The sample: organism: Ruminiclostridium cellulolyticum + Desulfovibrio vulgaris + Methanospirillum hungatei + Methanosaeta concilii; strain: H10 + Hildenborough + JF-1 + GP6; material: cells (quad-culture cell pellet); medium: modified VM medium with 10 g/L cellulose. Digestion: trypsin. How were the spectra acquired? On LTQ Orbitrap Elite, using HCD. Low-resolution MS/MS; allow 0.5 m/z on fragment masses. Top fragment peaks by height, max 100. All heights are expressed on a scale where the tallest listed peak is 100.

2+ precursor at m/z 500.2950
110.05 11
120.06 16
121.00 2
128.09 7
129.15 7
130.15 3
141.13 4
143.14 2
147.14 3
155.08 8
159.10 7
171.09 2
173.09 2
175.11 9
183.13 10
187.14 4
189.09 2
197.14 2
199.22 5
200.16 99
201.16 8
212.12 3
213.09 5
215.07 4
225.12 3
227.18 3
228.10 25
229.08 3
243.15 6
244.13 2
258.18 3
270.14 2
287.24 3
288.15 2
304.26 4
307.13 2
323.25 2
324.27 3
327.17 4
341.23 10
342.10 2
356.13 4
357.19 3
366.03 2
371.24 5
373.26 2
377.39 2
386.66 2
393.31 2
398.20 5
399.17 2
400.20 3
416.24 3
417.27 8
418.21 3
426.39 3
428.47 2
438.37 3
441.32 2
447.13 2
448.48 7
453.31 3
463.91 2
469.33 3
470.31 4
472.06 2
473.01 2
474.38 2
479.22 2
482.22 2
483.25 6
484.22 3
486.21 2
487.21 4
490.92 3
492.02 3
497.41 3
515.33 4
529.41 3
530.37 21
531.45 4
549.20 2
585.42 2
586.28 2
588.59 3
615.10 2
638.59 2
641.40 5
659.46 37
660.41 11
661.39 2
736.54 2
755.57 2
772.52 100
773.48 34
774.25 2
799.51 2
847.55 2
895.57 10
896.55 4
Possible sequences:
1. QVLELIER	0.99
Modified residues: none
Formula: C44H78N12O14
Precursor mass error: -0.6 ppm
Explained intensity: 57%
Bonds covered: 6 of 7
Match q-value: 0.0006
Source protein: Uncharacterized protein (Ccel_2019, B8I3M2)
Position in protein: 177-184
Taxon: Ruminiclostridium cellulolyticum
Stretches of unproven order: Q1-V2
Fragment ions:
  175.11 y1
  200.16 a2
  228.10 b2
  304.26 y2
  323.25 b3-H2O
  324.27 b3-NH3
  341.23 b3
  400.20 y3-NH3
  417.27 y3
  418.21 y3 M+1
  453.31 b4-NH3
  470.31 b4
  530.37 y4
  531.45 y4 M+1
  641.40 y5-H2O
  659.46 y5
  660.41 y5 M+1
  772.52 y6
  773.48 y6 M+1